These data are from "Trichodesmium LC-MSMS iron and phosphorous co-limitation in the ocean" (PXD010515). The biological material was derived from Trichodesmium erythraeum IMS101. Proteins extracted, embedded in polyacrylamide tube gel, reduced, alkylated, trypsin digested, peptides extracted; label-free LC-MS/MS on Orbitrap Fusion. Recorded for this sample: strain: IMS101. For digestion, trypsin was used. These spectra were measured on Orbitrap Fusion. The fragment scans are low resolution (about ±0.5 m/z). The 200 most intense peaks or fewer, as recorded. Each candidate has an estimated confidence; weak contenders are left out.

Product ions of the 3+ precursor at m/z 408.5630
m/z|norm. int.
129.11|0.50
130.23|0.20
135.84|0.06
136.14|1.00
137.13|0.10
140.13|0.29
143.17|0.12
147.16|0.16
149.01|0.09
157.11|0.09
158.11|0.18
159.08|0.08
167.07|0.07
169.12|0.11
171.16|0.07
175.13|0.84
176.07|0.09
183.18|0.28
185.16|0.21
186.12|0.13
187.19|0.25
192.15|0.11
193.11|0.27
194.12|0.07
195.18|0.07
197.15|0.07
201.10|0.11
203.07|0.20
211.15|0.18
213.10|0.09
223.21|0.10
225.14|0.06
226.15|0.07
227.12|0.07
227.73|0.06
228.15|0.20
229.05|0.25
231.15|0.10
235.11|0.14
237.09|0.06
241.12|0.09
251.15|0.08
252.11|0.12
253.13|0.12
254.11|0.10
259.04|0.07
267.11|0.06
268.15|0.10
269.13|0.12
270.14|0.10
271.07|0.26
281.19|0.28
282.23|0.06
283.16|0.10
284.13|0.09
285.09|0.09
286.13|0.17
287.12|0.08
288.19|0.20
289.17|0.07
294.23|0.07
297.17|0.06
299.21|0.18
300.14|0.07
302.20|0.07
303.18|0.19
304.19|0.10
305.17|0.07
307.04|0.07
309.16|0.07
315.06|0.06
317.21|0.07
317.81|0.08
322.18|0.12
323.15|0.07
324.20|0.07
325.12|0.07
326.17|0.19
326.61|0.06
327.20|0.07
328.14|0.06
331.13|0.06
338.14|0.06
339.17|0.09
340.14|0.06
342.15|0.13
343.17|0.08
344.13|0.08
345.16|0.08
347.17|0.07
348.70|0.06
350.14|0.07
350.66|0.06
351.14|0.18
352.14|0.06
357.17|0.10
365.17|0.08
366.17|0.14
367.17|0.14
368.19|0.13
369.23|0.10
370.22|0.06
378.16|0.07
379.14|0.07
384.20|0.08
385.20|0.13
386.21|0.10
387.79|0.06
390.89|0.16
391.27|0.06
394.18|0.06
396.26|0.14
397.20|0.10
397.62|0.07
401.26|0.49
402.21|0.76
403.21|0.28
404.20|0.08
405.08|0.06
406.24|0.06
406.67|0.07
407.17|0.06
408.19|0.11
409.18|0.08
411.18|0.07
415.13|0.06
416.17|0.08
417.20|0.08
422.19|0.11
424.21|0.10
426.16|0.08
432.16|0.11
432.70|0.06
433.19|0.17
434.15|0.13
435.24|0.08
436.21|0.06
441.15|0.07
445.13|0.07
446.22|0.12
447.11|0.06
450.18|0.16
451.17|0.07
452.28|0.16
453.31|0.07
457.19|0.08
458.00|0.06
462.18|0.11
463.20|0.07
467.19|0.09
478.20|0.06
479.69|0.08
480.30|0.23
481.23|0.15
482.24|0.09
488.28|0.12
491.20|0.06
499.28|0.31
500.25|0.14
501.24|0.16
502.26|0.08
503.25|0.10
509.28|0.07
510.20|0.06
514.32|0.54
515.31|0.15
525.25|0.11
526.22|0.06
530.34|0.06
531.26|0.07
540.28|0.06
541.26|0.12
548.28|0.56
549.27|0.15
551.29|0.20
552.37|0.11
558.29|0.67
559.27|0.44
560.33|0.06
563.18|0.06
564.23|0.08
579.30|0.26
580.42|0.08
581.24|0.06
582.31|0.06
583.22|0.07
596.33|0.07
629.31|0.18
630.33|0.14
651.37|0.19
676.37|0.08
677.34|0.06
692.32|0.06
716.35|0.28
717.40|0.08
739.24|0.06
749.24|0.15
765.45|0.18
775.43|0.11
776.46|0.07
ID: ETEVNHIIIR [99%]
Formula: C53H90N16O17
Theoretical neutral mass: 1222.6670 Da
Error: +0.2 ppm
Intensity explained: 12%
Bond coverage: 8 of 9
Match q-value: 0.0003
Protein match: dTDP-4-dehydrorhamnose reductase (Tery_1344, Q116B5)
Measured neutral mass: 1222.667 Da
Stretches of unproven order: E3-V4
Annotation: y1 175.13, b2 231.15, y2 288.19, y3 401.26, y4 514.32, y4 iso1 515.31, y9 2+ 548.28, y5 651.37, y6 765.45